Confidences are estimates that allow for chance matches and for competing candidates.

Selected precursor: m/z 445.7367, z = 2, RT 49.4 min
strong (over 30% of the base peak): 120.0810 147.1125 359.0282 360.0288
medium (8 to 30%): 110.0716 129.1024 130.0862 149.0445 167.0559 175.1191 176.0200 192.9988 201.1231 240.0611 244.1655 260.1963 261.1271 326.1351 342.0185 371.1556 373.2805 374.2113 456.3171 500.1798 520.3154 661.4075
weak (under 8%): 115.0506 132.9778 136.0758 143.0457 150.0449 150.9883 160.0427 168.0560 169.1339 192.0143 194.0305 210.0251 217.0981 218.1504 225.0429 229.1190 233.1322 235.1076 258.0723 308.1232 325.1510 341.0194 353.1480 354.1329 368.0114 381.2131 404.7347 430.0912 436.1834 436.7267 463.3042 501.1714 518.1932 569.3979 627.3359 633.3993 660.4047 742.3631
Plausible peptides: {"[Formyl]-NDIM[Oxidation]LIK": 0.70, "[Formyl]-NDIM[Oxidation]LLK": 0.15, "anything else": 0.15}
I/L variants: identical fragment masses.
Peak annotations (best match): a1 at 115.0506; y1-H2O at 129.1024; y1-NH3 at 130.0862; b1 at 143.0457; y1 at 147.1125; b2-H2O at 240.0611; b2 at 258.0723; y2 at 260.1963; b3-H2O at 353.1480; b3-NH3 at 354.1329; b3 at 371.1556; y3 at 373.2805; int(IM[Oxidation]L) at 374.2113; parent-H2O^2+ at 436.7267; y4-CH4SO at 456.3171; b4-H2O at 500.1798; b4 at 518.1932; y4 at 520.3154; y5-CH4SO at 569.3979; y5 at 633.3993

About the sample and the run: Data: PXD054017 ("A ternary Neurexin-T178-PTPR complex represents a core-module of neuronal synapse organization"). The study's record names Mus musculus and Rattus norvegicus. The peptides come from proteins digested with trypsin.